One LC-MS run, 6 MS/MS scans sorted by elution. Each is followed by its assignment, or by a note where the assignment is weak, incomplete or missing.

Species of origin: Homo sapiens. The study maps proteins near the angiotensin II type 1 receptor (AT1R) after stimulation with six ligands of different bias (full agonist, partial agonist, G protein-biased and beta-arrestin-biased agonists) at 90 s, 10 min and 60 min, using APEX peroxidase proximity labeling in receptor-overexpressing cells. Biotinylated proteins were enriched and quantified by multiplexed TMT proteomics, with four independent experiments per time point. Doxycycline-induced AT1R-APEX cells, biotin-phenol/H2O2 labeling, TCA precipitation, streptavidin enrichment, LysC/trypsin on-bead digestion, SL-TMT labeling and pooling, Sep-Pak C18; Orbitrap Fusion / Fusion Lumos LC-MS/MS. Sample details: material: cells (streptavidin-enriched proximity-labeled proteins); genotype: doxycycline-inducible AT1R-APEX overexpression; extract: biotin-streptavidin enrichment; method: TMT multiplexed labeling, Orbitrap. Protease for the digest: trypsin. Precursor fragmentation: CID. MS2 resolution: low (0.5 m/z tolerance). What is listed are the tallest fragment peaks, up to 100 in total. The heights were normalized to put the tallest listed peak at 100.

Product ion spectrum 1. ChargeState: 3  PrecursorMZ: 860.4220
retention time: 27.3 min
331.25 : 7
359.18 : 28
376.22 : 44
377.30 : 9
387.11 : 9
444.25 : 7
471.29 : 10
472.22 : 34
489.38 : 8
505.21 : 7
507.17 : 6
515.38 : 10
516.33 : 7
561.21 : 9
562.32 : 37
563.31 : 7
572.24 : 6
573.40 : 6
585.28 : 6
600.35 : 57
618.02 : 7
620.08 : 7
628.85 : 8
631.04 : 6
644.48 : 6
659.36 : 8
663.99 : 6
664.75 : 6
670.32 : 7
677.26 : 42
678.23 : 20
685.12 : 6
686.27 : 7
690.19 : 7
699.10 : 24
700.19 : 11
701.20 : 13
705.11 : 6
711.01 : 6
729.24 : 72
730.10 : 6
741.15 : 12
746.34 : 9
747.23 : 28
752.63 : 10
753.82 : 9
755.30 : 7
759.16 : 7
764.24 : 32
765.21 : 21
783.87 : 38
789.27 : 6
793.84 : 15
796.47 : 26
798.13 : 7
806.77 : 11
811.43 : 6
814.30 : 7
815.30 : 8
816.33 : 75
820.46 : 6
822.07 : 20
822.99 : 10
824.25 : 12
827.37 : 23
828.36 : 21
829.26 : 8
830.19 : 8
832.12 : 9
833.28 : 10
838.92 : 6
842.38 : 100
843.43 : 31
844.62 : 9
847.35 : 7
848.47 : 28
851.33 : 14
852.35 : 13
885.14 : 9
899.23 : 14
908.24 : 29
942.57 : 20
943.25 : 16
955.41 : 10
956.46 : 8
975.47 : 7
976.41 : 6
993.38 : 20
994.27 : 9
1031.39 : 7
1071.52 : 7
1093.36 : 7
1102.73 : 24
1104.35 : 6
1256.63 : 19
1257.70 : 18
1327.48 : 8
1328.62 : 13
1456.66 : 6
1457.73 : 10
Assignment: (+229.16)-GLAEVQ(+0.98)QDGEAEEGATSDGEK(+229.16)
Chance of being right: 0.45
Alternatives: (+229.16)-GLAEVQQ(+0.98)DGEAEEGATSDGEK(+229.16) - 0.30; (+229.16)-GLAEVQQDGEAEEGATSDGEK(+229.16) picked at isotope +1 - 0.10
Protein: A-kinase anchor protein 12 (AKAP12, Q02952)
Peak identities under the best match: 376.22: y1, 505.21: y2, 562.32: y3, 677.26: y4, 764.24: y5, 993.38: y8, 471.29: b3, 600.35: b4, 1071.52: b8, 1328.62: b11, 1457.73: b12, 729.24: b12^2+, 793.84: b13^2+, 908.24: b16^2+, 1102.73: b20^2+, 359.18: y1-NH3, 747.23: y5-NH3, 847.35: y6-H2O, 975.47: y8-H2O, 1104.35: y9-H2O, 811.43: b6-NH3, 377.30: y1 isotope, 563.31: y3 isotope, 678.23: y4 isotope, 765.21: y5 isotope, 994.27: y8 isotope

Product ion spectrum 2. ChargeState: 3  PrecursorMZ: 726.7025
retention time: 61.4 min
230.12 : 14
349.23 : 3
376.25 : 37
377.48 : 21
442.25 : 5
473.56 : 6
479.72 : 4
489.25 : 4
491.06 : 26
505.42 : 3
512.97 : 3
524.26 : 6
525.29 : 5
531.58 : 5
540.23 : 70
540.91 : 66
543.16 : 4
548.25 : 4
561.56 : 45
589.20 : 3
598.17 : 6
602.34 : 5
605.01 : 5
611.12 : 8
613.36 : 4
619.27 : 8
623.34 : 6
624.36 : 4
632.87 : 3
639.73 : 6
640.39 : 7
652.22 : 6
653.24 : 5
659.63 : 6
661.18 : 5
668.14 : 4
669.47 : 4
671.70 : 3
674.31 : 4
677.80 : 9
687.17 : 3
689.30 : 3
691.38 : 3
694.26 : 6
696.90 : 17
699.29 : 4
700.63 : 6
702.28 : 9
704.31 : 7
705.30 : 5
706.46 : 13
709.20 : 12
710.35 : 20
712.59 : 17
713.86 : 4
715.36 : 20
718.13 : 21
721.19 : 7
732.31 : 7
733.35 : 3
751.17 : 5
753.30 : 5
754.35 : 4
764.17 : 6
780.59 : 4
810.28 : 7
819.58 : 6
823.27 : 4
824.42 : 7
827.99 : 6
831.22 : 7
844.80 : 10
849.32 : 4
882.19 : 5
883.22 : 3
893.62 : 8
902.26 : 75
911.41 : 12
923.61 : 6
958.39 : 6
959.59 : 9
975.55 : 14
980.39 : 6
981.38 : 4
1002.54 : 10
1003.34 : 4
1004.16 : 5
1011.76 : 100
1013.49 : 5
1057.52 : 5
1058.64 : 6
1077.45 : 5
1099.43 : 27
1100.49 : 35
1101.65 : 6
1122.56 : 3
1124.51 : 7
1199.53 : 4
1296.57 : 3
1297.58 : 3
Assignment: (+229.16)-FFQTAC(+57.02)DVPELQDK(+229.16) + a sodium ion in place of a proton (+21.982 Da) (site open)
Chance of being right: 0.90
Protein: Ras GTPase-activating-like protein IQGAP1 (IQGAP1, P46940)
Peak identities: 376.25: y1, 619.27: y3, 732.31: y4, 980.39: y6, 540.23: y7^2+, 677.80: y9^2+, 827.99: y12^2+, 524.26: b2, 652.22: b3, 753.30: b4, 824.42: b5, 1099.43: b7, 844.80: b12^2+, 902.26: b13^2+, 349.23: a1, 491.06: y2 or y6^2+, 733.35: y4 isotope, 981.38: y6 isotope

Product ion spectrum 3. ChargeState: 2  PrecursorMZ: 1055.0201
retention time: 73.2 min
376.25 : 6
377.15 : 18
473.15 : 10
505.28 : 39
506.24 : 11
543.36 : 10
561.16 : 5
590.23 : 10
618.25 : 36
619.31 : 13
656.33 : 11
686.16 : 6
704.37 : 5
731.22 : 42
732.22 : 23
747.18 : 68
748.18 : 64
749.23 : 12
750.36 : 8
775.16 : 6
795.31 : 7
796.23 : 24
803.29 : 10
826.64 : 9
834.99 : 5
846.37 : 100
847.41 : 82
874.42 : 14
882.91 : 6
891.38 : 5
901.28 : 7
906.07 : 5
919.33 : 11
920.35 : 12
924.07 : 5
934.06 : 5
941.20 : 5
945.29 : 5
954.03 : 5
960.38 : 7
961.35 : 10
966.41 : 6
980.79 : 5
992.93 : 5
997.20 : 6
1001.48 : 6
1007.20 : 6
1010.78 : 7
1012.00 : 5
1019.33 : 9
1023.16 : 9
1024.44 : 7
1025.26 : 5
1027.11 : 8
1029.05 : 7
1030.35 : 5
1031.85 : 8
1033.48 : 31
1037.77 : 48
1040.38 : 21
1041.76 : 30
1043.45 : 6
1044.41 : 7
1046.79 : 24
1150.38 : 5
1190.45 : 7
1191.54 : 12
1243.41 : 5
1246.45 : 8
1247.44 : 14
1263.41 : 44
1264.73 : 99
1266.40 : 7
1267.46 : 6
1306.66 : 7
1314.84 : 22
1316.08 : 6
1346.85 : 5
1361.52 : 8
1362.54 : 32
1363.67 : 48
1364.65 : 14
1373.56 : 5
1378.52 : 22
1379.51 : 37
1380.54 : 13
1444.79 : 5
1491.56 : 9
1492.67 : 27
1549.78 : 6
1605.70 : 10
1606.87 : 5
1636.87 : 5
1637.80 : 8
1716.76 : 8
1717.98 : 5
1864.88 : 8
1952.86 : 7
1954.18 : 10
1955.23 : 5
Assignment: (+229.16)-FQIIN(+0.98)NTEGDWWEAR
Chance of being right: 0.99
Elemental formula: C93[13C]4H138N23[15N]O29; Explained intensity: 38%; Protein: Tyrosine-protein kinase Yes (YES1, P07947); Residues whose order the peaks leave open: T7-E8, W12-R15
Peak identities: 561.16: y4, 747.18: y5, 919.33: y7, 1263.41: y10, 1378.52: y11, 1491.56: y12, 803.29: y13^2+, 377.15: b1, 505.28: b2, 618.25: b3, 731.22: b4, 846.37: b5, 960.38: b6, 1190.45: b8, 1247.44: b9, 1362.54: b10, 901.28: y7-H2O, 1030.35: y8-H2O, 1246.45: y10-NH3, 1043.45: b7-H2O, 1044.41: b7-NH3, 1716.76: b12-H2O, 590.23: a3, 1033.48: a7, 506.24: b2 isotope, 619.31: b3 isotope, 732.22: b4 isotope

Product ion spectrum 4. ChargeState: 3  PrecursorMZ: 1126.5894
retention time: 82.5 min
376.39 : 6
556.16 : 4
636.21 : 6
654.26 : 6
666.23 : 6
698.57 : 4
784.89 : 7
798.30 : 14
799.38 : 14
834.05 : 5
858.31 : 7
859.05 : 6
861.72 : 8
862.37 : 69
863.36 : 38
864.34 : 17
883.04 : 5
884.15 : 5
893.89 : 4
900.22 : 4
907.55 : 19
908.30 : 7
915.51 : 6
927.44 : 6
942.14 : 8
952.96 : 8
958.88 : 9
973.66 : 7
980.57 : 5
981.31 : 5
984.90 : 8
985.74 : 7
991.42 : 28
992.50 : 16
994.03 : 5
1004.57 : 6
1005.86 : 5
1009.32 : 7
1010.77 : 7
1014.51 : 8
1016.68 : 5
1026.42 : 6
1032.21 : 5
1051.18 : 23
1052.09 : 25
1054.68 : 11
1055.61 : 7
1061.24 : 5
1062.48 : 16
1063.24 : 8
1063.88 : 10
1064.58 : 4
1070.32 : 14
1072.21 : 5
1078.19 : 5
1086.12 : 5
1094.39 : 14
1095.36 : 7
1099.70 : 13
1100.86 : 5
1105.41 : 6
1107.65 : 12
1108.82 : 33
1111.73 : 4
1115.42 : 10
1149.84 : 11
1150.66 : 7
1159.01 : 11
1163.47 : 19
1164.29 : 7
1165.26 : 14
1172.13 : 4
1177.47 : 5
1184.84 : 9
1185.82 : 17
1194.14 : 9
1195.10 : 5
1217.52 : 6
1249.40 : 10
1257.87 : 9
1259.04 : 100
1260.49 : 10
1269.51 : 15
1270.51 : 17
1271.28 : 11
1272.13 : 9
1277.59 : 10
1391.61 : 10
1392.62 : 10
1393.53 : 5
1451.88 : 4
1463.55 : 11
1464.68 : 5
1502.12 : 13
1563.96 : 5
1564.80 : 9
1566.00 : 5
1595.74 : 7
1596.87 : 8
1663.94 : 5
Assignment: (+229.16)-GETHQGIGLFPSNFVTADLTAEPEM(+15.99)IK(+229.16) picked at isotope +1
Chance of being right: 0.65
Alternatives: (+229.16)-GETHQGIGLFPSN(+0.98)FVTADLTAEPEM(+15.99)IK(+229.16) - 0.15
Peak identities under the best match: 862.37: y5, 991.42: y6, 1062.48: y7, 1163.47: y8, 1391.61: y10, 1005.86: y16^2+, 1054.68: y17^2+, 654.26: b4, 907.55: b15^2+, 1051.18: b18^2+, 1107.65: b19^2+, 1257.87: b22^2+, 984.90: b17-NH3^2+ or b17-H2O^2+, 1184.84: y19^2+ or b21-H2O^2+, 1269.51: b10 or y21^2+, 863.36: y5 isotope, 992.50: y6 isotope, 1164.29: y8 isotope, 1392.62: y10 isotope

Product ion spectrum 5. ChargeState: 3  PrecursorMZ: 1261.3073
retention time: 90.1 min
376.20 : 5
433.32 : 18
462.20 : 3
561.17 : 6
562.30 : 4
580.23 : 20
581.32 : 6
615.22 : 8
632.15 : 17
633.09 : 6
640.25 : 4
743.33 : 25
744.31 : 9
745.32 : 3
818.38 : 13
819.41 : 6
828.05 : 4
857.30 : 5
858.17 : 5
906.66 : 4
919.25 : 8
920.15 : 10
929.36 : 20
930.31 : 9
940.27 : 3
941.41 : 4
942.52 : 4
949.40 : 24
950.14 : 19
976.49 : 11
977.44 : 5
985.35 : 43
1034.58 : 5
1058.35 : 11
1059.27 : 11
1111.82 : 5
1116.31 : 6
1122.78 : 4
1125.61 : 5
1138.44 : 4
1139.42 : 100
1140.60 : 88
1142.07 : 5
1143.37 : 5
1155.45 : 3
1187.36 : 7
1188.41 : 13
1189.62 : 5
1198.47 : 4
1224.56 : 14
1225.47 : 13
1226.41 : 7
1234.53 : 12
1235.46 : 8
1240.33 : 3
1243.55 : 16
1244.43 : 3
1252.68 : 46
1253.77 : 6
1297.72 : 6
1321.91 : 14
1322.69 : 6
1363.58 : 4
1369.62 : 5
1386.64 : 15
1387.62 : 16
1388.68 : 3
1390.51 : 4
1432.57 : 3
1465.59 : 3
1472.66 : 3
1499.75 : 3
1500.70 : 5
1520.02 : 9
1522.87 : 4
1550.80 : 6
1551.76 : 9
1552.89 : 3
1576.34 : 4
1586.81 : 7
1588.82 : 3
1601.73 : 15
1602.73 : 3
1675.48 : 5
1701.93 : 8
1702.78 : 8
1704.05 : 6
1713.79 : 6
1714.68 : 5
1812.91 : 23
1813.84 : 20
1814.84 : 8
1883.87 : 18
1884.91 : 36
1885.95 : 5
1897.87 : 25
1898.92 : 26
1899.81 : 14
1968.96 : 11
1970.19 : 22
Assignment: (+229.16)-SLTTGETGYIPSNYVAPVDSIQAEEWYFGK(+229.16) picked at isotope +1
Chance of being right: 0.70
Alternatives: (+229.16)-SLTTGETGYIPSN(+0.98)YVAPVDSIQAEEWYFGK(+229.16) - 0.10
A deamidated peptide is hard to tell from a heavier isotope of the unmodified one.
Protein: Tyrosine-protein kinase Fyn (FYN, P06241)
Peak identities under the best match: 376.20: y1, 433.32: y2, 580.23: y3, 743.33: y4, 929.36: y5, 1058.35: y6, 1386.64: y9, 1499.75: y10, 1586.81: y11, 1701.93: y12, 1897.87: y14, 949.40: y14^2+, 1968.96: y15, 985.35: y15^2+, 1034.58: y16^2+, 1321.91: y21^2+, 632.15: b4, 818.38: b6, 919.25: b7, 976.49: b8, 1139.42: b9, 1252.68: b10, 1550.80: b13, 1713.79: b14, 1812.91: b15, 1883.87: b16, 942.52: b16^2+, 1297.72: b23^2+, 1520.02: b26^2+, 1601.73: b27^2+, 1369.62: y9-NH3, 1234.53: b10-H2O, 1224.56: a10, 581.32: y3 isotope, 633.09: b4 isotope, 744.31: y4 isotope, 819.41: b6 isotope, 930.31: y5 isotope, 977.44: b8 isotope, 1140.60: b9 isotope, 1235.46: b10-H2O isotope, 1253.77: b10 isotope, 1387.62: y9 isotope, 1702.78: y12 isotope, 1714.68: b14 isotope, 1813.84: b15 isotope, 1898.92: y14 isotope

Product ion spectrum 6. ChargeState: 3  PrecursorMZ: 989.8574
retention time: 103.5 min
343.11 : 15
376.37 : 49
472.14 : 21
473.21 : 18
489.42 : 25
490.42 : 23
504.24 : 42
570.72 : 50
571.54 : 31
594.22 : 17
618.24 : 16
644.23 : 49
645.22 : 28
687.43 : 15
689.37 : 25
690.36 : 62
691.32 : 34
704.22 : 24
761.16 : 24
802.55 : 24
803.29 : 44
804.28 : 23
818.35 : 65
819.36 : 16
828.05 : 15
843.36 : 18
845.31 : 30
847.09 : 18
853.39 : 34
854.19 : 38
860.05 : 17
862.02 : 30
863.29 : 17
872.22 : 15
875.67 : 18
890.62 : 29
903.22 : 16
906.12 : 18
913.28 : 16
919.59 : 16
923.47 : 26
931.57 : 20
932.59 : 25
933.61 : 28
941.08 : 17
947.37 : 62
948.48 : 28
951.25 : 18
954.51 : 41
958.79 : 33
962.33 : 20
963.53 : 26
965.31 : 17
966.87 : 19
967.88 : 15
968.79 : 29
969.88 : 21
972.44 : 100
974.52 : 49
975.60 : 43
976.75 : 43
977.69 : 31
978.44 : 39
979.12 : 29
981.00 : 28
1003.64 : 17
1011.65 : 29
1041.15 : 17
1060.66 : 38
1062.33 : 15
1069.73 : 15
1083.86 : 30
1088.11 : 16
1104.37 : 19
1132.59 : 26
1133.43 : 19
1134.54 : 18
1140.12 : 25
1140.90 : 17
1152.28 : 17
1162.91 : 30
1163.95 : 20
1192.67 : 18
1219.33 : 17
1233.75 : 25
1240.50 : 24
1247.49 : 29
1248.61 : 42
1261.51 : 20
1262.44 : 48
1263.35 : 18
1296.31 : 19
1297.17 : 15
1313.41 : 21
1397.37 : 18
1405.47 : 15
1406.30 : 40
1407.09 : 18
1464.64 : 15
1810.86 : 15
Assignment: (+229.16)-LEGDSTDLSDQIAELQAQIAELK(+229.16) plus a sodium ion in place of a proton (+21.982 Da), site not determined
Chance of being right: 0.90
Protein: Myosin-9 (MYH9, P35579)
Peak identities: 376.37: y1, 489.42: y2, 618.24: y3, 689.37: y4, 802.55: y5, 1464.64: y11, 853.39: y13^2+, 954.51: y15^2+, 1162.91: y19^2+, 1248.61: y21^2+, 1313.41: y22^2+, 343.11: b1, 472.14: b2, 644.23: b4, 947.37: b7, 1060.66: b8, 1262.44: b10, 863.29: b14^2+, 1140.12: b19^2+, 948.48: b7 isotope, 1263.35: b10 isotope